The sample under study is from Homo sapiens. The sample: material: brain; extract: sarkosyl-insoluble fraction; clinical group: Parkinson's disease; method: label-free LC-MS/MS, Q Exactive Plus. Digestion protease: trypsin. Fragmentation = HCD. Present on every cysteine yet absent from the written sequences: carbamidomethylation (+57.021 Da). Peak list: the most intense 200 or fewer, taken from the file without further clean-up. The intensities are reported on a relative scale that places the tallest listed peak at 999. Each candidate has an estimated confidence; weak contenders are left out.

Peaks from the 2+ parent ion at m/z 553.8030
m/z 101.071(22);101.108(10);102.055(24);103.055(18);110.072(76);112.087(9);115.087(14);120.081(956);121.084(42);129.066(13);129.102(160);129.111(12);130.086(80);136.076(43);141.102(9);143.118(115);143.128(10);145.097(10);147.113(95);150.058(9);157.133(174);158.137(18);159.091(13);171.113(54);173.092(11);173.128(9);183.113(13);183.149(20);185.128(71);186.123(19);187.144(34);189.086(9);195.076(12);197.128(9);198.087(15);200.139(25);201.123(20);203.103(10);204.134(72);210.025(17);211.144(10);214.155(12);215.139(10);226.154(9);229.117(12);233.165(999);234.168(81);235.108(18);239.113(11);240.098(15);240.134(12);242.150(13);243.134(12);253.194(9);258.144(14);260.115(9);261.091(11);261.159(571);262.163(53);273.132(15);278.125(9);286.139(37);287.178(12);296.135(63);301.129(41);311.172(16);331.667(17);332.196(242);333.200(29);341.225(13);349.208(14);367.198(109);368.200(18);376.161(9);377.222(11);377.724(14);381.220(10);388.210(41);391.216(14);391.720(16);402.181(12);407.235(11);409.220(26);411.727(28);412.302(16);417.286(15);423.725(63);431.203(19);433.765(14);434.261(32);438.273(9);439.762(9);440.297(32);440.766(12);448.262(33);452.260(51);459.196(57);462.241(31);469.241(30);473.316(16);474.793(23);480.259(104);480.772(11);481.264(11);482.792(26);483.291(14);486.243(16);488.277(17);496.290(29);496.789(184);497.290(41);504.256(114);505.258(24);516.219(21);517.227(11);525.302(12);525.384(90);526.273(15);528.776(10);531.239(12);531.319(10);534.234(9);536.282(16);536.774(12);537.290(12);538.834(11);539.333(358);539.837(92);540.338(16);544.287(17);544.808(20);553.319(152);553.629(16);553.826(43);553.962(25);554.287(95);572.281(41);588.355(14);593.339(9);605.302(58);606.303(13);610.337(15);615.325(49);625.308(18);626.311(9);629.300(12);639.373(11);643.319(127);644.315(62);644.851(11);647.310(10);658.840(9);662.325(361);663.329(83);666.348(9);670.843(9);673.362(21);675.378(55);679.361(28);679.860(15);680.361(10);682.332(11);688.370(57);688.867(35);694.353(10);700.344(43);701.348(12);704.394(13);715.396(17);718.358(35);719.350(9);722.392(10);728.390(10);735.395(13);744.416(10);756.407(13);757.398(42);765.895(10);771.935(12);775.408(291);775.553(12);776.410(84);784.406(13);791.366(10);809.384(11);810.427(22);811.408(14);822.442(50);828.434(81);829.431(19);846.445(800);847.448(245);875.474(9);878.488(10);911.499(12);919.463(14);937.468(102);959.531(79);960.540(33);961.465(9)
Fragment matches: 147.113 (y1 +K), 204.134 (y2 +G), 367.198 (y3 +Y), 504.256 (y4 +H), 605.302 (y5 +T), 662.325 (y6 +G), 331.667 (y6^2+), 775.408 (y7 +L), 388.210 (y7^2+), 846.445 (y8 +A), 423.725 (y8^2+), 959.531 (y9 +L), 261.159 (b2 +FL), 332.196 (b3 +A), 129.102 (y1-18), 130.086 (y1-17), 186.123 (y2-18), 486.243 (y4-18), 757.398 (y7-18), 828.434 (y8-18), 722.392 (b7-18), 233.165 (a2), 143.118 (int(LG-28)), 157.133 (int(LA-28)), 171.113 (int(LG)), 185.128 (int(LA)), 239.113 (int(TH)), 242.150 (int(ALG)), 273.132 (int(HY-28)), 278.125 (int(GTH-18)), 296.135 (int(GTH)), 301.129 (int(HY)), 409.220 (int(LGTH)), 459.196 (int(GTHY)), 101.108 (Imm-K), 110.072 (Imm-H), 120.081 (Imm-F), 136.076 (Imm-Y), 121.084 (Imm-F isotope), 158.137 (int(LA-28) isotope), 234.168 (a2 isotope), 262.163 (b2 isotope), 333.200 (b3 isotope), 368.200 (y3 isotope), 505.258 (y4 isotope), 606.303 (y5 isotope), 663.329 (y6 isotope), 776.410 (y7 isotope), 829.431 (y8-18 isotope), 847.448 (y8 isotope), 960.540 (y9 isotope)
Best candidate: FLALGTHYGK
Match confidence: 0.99
Close rivals: none found
Modified residues: none | Chemical formula: C53H79N13O13 | Share of listed intensity explained: 65% | Cleavages seen: 9 of 9 | Source protein: Vacuolar protein sorting-associated protein 41 homolog (VPS41, P49754) | Organism: Homo sapiens | Precursor neutral mass: 1105.591 Da | Order taken from the database: none